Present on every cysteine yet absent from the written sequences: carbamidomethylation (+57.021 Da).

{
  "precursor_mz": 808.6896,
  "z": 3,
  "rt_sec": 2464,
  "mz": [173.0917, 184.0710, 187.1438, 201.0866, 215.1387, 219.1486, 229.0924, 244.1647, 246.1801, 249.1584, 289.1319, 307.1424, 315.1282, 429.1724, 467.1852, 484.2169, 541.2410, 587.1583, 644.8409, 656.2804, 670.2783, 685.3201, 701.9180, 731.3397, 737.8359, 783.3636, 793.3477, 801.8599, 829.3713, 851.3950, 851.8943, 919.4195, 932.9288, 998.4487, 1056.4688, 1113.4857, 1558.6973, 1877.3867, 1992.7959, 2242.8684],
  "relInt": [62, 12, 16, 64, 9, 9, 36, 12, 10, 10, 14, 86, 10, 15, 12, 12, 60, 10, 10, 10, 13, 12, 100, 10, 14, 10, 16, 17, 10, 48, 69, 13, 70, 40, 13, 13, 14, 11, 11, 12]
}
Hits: {"AENNMYVQQRDEYLESFCK": 0.99}
Modified residues: only the fixed ones; Bond coverage: 11 of 18; Species: Homo sapiens; Residues the ladder does not order: A1-E2, Q9-Y13, S16-F17, C18-K19
Peak annotations:
307.1424 → y2
932.9288 → y14++
851.8943 → y13++ isotope
201.0866 → b2
173.0917 → a2
541.2410 → y4
851.3950 → y13++
998.4487 → y15++
229.0924 → int(NN)
801.8599 → y12++
793.3477 → y12-NH3++
429.1724 → b4
289.1319 → y2-H2O
737.8359 → y11++
670.2783 → y5
783.3636 → y6
315.1282 → b3

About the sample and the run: The sample derives from Homo sapiens. The study asks how the phosphatase POPX2 influences later stages of cancer metastasis, possibly through angiogenesis. The secretome of POPX2-knockdown and control MDA-MB-231 breast cancer cells was compared by SILAC quantitative proteomics, with three sample sets each split into fractions. The proteins were cleaved with trypsin. Fragmentation by HCD.